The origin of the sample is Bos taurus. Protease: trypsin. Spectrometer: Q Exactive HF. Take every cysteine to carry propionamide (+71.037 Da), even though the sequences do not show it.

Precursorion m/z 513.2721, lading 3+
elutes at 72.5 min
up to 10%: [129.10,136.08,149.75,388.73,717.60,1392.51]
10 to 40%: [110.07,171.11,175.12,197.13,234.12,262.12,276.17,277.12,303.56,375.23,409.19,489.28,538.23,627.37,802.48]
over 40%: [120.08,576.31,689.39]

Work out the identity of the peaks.
m/z 175.12: y1+ +R
m/z 276.17: y2+ +T
m/z 375.23: y3+ +V
m/z 489.28: y4+ +N
m/z 576.31: y5+ +S
m/z 689.39: y6+ +L
m/z 802.48: y7+ +L
m/z 262.12: b2+ +NF
m/z 409.19: b3+ +F
m/z 538.23: b4+ +E
m/z 234.12: a2+
m/z 277.12: int FE
m/z 120.08: Imm-F

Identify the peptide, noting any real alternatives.
#1 NFFEPTLLSNVTR, 0.99

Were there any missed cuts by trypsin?
None were missed.

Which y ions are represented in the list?
y1, y2, y3, y4, y5, y6 and y7.

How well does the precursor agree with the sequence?
From the calculated m/z, 513.2718, an error of +0.5 ppm follows.

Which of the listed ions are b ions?
b2, b3 and b4.